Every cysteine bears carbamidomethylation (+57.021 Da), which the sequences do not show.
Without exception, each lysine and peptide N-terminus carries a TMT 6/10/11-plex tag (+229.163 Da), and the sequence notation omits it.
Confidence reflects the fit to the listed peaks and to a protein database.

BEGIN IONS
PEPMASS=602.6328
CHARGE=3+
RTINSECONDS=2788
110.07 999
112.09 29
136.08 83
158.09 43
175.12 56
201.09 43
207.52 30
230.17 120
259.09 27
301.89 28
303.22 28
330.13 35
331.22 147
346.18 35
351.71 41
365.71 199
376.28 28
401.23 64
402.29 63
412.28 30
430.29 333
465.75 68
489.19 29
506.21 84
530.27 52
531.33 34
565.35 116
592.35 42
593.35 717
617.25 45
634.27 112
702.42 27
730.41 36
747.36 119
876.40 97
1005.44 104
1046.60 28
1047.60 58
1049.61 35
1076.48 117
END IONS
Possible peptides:
* TVYHAEEIQCNGR - 0.99
Chemical formula: C73[13C]4H121N22[15N]O25S
Calculated mass: 1804.8729 Da
Share of listed intensity explained: 93%
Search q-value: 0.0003
Protein's organism: Mus musculus
Observed mass: 1804.877 Da
Labelled peaks: y1 at 175.12, y3 at 346.18, y4 at 506.21, y5 at 634.27, y6 at 747.36, y7 at 876.40, y8 at 1005.44, y9 at 1076.48, b1 at 331.22, b2 at 430.29, b3 at 593.35, b4 at 730.41, b4++ at 365.71, b5++ at 401.23, b6++ at 465.75, b7++ at 530.27, y1-NH3 at 158.09, y4-NH3 at 489.19, y5-NH3 at 617.25, b2-H2O at 412.28, a1 at 303.22, a2 at 402.29, a3 at 565.35, a4 at 702.42, internal AE at 201.09, internal EE at 259.09, internal AEE at 330.13, imm H at 110.07, imm R-NH3 at 112.09, imm Y at 136.08, whole tag at 230.17

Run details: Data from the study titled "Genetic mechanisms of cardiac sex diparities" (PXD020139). The biological material was derived from Mus musculus. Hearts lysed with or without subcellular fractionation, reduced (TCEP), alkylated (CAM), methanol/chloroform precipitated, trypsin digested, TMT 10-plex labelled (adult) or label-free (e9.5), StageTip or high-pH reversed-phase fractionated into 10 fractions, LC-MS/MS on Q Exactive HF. Experimental condition: material: heart; mixed conditions: sexes and strains or genotypes in one TMT set; fraction: 3. Protease used: trypsin. The peptide ions were fragmented by HCD; the mass spectrometer was Q Exactive HF.